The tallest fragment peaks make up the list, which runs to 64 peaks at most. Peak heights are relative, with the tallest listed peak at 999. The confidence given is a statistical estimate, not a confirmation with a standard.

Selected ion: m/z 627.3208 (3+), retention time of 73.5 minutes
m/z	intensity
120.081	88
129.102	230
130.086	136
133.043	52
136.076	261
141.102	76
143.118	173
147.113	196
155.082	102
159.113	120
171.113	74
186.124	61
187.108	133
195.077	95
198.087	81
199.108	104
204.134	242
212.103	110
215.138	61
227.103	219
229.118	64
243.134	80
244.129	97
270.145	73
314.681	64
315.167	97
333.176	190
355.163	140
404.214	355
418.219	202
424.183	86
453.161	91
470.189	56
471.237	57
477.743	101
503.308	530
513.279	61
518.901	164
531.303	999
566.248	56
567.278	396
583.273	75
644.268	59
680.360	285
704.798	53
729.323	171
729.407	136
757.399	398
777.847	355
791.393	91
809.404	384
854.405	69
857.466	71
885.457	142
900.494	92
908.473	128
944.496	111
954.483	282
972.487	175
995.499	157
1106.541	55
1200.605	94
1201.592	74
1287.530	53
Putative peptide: RFNIPEQSVELYAE[Carbamidomethyl]K (prob. 70%); or RFNIPEQSVELYAEK[Carbamidomethyl] (prob. 5%)
Too few site-determining ions to place the modification firmly.
Precursor neutral mass: 1878.941 Da
Annotated peaks for the first candidate:
b4	531.303
a4	503.308
b6	757.399
y4	567.278
y6	809.404
y3	404.214
y5	680.360
b8-H2O	954.483
imm. Y	136.076
y1-H2O	129.102
int(PE)	227.103
b3	418.219
y1	147.113
y2	333.176
b8	972.487
y8	995.499
b7	885.457
int(PEQ)	355.163
y1-NH3	130.086
a6	729.407
int(SV)	187.108
y7	908.473
int(SV-CO)	159.113
a8	944.496
int(PE-CO)	199.108
b8-H2O²⁺	477.743
y2-H2O	315.167
b10	1200.605
y6-H2O	791.393
imm. F	120.081
int(EL)	243.134
a7	857.466
b5²⁺	314.681
int(VE)	229.118
int(EL-CO)	215.138
y9-NH3	1106.541

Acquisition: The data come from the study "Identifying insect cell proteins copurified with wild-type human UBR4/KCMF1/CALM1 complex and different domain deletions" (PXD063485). Species: Trichoplusia ni. Protease for the digest: trypsin. Setup: Orbitrap Exploris 480, HCD.